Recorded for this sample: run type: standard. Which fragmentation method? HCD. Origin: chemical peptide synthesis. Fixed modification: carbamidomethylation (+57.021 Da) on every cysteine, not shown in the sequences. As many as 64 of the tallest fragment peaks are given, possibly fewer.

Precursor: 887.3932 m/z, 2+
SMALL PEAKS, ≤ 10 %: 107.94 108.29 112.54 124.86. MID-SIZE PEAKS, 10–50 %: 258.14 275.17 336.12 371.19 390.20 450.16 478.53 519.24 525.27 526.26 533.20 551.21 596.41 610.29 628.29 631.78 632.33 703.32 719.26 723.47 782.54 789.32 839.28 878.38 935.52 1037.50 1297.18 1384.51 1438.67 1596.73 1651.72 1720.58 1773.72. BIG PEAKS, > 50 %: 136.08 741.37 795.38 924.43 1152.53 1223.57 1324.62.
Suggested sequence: DGYNTADIEYIEDQK (near certain, 99%)
Mods: none; Formula: C76H112N18O31; Monoisotopic mass: 1772.7741 Da; Precursor error: -1.3 ppm; Measured neutral mass: 1772.772 Da
Identified fragments: {"y(2)": 275.17, "y(3)": 390.20, "y(4)": 519.24, "y(5)": 632.33, "y(6)": 795.38, "y(7)": 924.43, "y(8)": 1037.50, "y(9)": 1152.53, "y(10)": 1223.57, "y(11)": 1324.62, "y(12)": 1438.67, "b(3)": 336.12, "b(4)": 450.16, "b(5)": 551.21, "y(2)-NH3": 258.14, "b(5)-H2O": 533.20, "b(7)-H2O": 719.26, "precursor-H2O++": 878.38, "imm Y": 136.08}